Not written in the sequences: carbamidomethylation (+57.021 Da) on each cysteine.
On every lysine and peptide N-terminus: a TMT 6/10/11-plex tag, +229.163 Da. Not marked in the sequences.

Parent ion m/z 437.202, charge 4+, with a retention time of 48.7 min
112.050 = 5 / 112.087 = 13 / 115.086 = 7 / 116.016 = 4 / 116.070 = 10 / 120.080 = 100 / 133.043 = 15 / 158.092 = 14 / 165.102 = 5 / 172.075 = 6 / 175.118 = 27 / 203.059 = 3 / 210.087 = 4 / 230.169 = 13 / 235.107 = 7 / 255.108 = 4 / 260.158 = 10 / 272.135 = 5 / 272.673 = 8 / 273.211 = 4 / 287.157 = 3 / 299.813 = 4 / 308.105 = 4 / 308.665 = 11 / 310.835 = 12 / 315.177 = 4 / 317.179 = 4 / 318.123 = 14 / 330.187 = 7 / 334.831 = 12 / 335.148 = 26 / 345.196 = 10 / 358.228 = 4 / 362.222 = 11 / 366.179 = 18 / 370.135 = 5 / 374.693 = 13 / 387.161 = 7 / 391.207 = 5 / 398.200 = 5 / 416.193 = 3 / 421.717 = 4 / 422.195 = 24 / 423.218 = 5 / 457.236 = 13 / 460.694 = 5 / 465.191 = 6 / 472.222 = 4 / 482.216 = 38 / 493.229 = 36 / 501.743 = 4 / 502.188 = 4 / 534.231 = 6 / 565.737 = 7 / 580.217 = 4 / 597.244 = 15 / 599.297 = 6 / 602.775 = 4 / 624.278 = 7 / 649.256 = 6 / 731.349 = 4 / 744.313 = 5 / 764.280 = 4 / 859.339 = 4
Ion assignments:
- 120.080: immonium F
- 482.216: y3
- 493.229: b6-NH3++
- 175.118: y1
- 335.148: y2
- 422.195: b8+++
- 366.179: b4++
- 133.043: immonium C(cam)
- 597.244: y4
- 158.092: y1-NH3
- 318.123: y2-NH3
- 112.087: immonium R-NH3
- 230.169: whole tag
- 334.831: b6+++
- 308.665: b3++
- 345.196: b1
- 387.161: int RDD
- 624.278: b8-NH3++
- 565.737: y8++
- 599.297: b3-NH3
- 465.191: y3-NH3
- 534.231: int DRDF
- 744.313: y5
- 272.135: int RD
- 502.188: int DDRD
- 859.339: y6
- 580.217: y4-NH3
- 501.743: b6++
- 308.105: int FC
- 731.349: b4
Proposed sequence: DRDDRDFDFCR [0.99]
Modified residues: only the fixed ones
Backbone bonds with an ion: 9 of 10
Organism: Homo sapiens
Neutral mass: 1744.779 Da
Order not fixed by the main ion series: R2-D3

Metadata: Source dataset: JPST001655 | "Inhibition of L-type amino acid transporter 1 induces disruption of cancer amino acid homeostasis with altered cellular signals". The specimen is from Homo sapiens. Cleavage enzyme: trypsin. Acquisition was done on Q Exactive.